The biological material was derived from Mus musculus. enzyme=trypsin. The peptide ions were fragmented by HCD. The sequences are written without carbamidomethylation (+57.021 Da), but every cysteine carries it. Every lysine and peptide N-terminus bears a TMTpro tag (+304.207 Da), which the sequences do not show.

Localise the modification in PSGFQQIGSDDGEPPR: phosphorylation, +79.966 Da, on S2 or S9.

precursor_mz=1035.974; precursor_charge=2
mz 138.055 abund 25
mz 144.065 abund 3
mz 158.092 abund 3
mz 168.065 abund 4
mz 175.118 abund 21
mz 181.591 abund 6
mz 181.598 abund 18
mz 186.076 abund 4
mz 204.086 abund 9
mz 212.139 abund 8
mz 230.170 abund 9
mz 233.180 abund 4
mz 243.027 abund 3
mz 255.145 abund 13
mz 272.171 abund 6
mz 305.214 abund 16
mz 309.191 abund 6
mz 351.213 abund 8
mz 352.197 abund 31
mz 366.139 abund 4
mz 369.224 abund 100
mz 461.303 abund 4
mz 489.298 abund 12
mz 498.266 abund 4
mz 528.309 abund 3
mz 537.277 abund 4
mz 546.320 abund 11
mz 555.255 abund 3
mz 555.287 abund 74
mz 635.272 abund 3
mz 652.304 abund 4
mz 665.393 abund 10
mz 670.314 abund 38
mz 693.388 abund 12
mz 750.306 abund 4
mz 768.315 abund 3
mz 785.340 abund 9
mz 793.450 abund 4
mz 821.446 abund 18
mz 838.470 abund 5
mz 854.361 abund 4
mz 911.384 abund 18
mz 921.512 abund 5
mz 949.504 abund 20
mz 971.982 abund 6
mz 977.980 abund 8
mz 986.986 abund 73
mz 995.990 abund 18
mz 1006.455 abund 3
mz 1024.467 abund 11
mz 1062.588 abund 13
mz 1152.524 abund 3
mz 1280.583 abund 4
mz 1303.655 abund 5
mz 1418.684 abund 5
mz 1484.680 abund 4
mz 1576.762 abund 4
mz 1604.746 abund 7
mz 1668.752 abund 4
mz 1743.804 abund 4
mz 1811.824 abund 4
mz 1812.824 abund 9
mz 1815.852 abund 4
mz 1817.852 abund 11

The modification is assigned to S9: PSGFQQIGS(ph)DDGEPPR. The ion evidence from b5 at 821.446, b6 at 949.504 and b7 at 1062.588 matches a modified S9 and not a modification on S2.

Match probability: 99%
Matched peaks:
158.09 y1-NH3
175.12 y1
255.15 y2-NH3
272.17 y2
305.21 tag ion
351.21 y3-H2O
352.20 y3-NH3
369.22 y3
461.30 a2
489.30 b2
498.27 y4
528.31 b3-H2O
537.28 y5-H2O
546.32 b3
555.29 y5
652.30 y6-H2O
665.39 a4
670.31 y6
693.39 b4
768.32 y7-NH3
785.34 y7
793.45 a5
821.45 b5
854.36 y8-H3PO4
911.38 y9-H3PO4
921.51 a6
949.50 b6
986.99 prec-H3PO4^2
1024.47 y10-H3PO4
1062.59 b7
1152.52 y11-H3PO4
1280.58 y12-H3PO4
1303.66 b10-H3PO4
1418.68 b11-H3PO4
1484.68 y14-H3PO4
1604.75 b13-H3PO4